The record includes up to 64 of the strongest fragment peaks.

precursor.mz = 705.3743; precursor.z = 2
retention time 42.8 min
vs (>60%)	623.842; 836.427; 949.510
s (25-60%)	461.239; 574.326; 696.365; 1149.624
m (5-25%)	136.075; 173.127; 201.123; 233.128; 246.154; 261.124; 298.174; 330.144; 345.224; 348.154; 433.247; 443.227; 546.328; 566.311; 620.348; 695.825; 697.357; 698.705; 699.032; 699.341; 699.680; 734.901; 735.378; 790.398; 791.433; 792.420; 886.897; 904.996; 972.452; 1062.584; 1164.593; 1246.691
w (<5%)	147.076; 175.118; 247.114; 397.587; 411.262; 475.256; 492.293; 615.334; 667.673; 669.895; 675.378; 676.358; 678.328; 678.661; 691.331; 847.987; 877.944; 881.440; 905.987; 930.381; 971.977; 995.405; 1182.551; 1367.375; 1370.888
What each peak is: immonium Y 136.075, SI-CO internal 173.127, y(1) 175.118, SI internal 201.123, a(2) 233.128, y(2) 246.154, b(2) 261.124, PSI internal 298.174, b(3)-H2O 330.144, y(3) 345.224, b(3) 348.154, PSII internal 411.262, a(4) 433.247, b(4)-H2O 443.227, b(4) 461.239, y(8)(2+) 475.256, y(4) 492.293, a(5) 546.328, y(10)-H2O(2+) 566.311, b(5) 574.326, y(11)-NH3(2+) 615.334, y(5) 620.348, y(11)(2+) 623.842, b(6) 675.378, p-H2O(2+) 696.365, y(6) 735.378, b(7) 790.398, y(7) 836.427, y(8) 949.510, y(9) 1062.584, y(10) 1149.624, b(10) 1164.593, y(11) 1246.691
Ranked matches:
1) YPSIITDQFVAR - 0.99
PTMs: none
Error: -0.7 ppm
Neutral mass: 1408.734 Da
Stretches of unproven order: none

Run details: Fragmentation mode: HCD. No biological sample was used; the peptides were synthesised.